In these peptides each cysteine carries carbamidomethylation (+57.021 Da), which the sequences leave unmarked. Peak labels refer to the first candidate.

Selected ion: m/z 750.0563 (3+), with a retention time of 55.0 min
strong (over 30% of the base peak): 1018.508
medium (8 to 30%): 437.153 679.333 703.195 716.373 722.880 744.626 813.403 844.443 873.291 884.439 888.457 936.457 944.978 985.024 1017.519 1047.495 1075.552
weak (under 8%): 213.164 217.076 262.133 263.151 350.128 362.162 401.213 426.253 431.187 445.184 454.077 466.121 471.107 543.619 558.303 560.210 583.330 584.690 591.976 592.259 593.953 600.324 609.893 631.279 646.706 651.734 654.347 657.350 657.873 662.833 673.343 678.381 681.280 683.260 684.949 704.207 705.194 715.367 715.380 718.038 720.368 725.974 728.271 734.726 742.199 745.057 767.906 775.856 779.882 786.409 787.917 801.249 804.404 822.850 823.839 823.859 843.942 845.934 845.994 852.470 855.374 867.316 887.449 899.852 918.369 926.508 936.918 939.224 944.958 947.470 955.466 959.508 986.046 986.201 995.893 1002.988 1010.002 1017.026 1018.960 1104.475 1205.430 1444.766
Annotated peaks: {"715.38": "y6", "1444.77": "y12", "722.88": "y12²⁺", "843.94": "y14²⁺", "944.98": "y16²⁺", "1018.51": "y17²⁺", "213.16": "b2", "804.40": "b7", "844.44": "b15²⁺", "431.19": "y3-NH3", "600.32": "y5-H2O", "936.46": "y16-NH3²⁺", "1010.00": "y17-NH3²⁺", "657.35": "b6-H2O", "786.41": "b7-H2O", "985.02": "b17-H2O²⁺"}
Proposed peptide: VIFDSLEPHREPLPGIWDK
Confidence in the match: 0.90
Modifications: none | Calculated monoisotopic mass: 2247.1688 Da | Error: -9.7 ppm | Matched intensity: 29% | Bond coverage: 6 of 18 | Precursor neutral mass: 2247.147 Da | Residues whose order the peaks leave open: V1-I2, D4-S5, L6-E7, P8-L13, P14-G15, I16-K19

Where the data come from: Experimental condition: organism: Macaca fascicularis; material: sperm. Cleavage enzyme: trypsin. The peptides were measured on timsTOF Pro.